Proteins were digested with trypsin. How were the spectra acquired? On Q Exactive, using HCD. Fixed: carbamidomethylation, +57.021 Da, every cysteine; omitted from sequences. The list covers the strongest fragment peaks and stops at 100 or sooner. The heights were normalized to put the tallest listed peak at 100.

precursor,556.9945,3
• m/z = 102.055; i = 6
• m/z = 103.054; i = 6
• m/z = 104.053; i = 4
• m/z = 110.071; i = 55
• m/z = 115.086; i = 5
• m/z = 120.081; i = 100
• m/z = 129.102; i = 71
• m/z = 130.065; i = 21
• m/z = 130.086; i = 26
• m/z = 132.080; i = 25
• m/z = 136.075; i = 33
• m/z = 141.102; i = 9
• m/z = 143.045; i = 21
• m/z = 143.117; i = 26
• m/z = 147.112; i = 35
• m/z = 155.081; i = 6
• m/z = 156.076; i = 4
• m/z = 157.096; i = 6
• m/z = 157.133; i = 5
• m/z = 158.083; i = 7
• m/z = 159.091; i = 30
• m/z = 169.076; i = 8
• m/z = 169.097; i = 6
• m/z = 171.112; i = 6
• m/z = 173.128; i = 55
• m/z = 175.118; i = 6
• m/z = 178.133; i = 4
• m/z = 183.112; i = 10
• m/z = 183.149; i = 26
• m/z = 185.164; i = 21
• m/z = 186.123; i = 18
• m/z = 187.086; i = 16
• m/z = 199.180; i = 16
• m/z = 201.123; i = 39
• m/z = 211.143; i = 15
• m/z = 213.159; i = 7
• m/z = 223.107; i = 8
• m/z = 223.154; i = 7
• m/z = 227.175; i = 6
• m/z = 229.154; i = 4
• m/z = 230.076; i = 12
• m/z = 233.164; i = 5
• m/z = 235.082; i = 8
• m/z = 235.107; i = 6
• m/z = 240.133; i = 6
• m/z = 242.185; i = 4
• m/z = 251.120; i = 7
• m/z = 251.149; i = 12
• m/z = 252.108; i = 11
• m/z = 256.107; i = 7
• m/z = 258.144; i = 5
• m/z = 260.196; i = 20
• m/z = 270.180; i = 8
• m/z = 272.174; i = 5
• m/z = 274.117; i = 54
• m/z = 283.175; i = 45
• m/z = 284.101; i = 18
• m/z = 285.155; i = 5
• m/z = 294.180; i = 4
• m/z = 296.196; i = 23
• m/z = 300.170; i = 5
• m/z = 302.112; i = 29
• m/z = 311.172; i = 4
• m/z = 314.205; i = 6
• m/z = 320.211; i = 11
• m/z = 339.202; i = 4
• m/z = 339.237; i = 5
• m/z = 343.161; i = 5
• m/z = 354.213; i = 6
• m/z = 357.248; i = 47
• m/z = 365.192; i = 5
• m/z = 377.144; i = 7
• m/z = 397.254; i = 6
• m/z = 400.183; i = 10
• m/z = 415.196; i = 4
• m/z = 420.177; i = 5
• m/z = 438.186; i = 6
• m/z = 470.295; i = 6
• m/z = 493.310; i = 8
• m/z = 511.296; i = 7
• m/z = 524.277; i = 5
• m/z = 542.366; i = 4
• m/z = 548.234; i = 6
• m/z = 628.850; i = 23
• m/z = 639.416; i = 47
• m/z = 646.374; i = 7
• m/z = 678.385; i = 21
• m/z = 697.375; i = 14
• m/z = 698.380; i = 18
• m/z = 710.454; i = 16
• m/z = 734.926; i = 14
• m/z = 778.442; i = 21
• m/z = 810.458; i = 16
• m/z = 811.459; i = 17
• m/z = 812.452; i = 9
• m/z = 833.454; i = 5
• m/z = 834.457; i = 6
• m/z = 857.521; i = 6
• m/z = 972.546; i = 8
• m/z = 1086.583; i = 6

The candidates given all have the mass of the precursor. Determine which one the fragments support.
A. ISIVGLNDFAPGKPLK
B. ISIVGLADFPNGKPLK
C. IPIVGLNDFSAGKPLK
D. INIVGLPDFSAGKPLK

The answer is A. Matched b and y ions per candidate: 18 for A, 12 for B, 6 for C and 5 for D.

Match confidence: 0.99
Fragment assignments:
| m/z | ion |
|---|---|
| 147.11 | y1+ |
| 260.20 | y2+ |
| 357.25 | y3+ |
| 542.37 | y5+ |
| 639.42 | y6+ |
| 320.21 | y6++ |
| 710.45 | y7+ |
| 857.52 | y8+ |
| 972.55 | y9+ |
| 1086.58 | y10+ |
| 628.85 | y12++ |
| 678.39 | y13++ |
| 734.93 | y14++ |
| 778.44 | y15++ |
| 201.12 | b2+ |
| 314.21 | b3+ |
| 470.30 | b5+ |
| 812.45 | b8+ |
| 129.10 | y1-H2O+ |
| 130.09 | y1-NH3+ |
| 242.19 | y2-H2O+ |
| 339.24 | y3-H2O+ |
| 183.11 | b2-H2O+ |
| 296.20 | b3-H2O+ |
| 173.13 | a2+ |
| 270.18 | internal IVG |
| 283.18 | internal PGK |
| 285.16 | internal GLN |
| 343.16 | internal LND |
| 354.21 | internal APGK |
| 377.14 | internal NDF |
| 400.18 | internal GLND |
| 493.31 | internal PGKPL |
| 120.08 | imm F |